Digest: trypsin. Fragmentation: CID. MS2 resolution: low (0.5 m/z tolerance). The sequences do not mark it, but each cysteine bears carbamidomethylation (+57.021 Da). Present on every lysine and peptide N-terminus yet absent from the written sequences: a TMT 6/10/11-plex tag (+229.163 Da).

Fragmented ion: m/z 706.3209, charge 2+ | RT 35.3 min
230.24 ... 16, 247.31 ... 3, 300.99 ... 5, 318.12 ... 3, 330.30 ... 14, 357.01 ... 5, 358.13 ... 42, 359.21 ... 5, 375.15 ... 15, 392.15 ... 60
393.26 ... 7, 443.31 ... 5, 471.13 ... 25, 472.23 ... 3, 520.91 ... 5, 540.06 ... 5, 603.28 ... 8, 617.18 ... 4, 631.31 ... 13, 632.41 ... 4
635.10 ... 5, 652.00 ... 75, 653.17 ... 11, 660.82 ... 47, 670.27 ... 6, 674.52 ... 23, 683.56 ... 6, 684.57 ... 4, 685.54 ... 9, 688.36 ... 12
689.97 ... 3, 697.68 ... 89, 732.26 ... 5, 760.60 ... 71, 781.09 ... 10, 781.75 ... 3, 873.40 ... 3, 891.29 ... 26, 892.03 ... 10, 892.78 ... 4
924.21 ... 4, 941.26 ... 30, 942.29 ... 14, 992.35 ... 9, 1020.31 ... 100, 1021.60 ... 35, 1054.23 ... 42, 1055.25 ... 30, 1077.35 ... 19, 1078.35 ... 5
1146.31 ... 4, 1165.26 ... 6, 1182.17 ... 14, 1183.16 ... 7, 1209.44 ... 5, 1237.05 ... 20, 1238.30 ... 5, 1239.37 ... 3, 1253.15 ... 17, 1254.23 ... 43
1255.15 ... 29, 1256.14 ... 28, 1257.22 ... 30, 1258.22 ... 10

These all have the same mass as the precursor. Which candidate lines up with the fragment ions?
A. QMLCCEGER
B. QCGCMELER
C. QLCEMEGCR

C
b and y ion matches: 3 for A, 3 for B and 14 for C.

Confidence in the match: firm, 99%
Ion assignments: y3 392.15, y4 520.91, y5 652.00, y6 781.09, y7 941.26, y8 1054.23, b1 358.13, b2 471.13, b3 631.31, b5 891.29, b6 1020.31, b7 1077.35, y3-NH3 375.15, y5-NH3 635.10, y7-NH3 924.21, b5-H2O 873.40, a1 330.30, a2 443.31, a3 603.28, a4 732.26, a6 992.35, a8 1209.44, p-H2O++ 697.68, b1 13C 359.21, y3 13C 393.26, b2 13C 472.23, b3 13C 632.41, y5 13C 653.17, y7 13C 942.29, y8 13C 1055.25, b7 13C 1078.35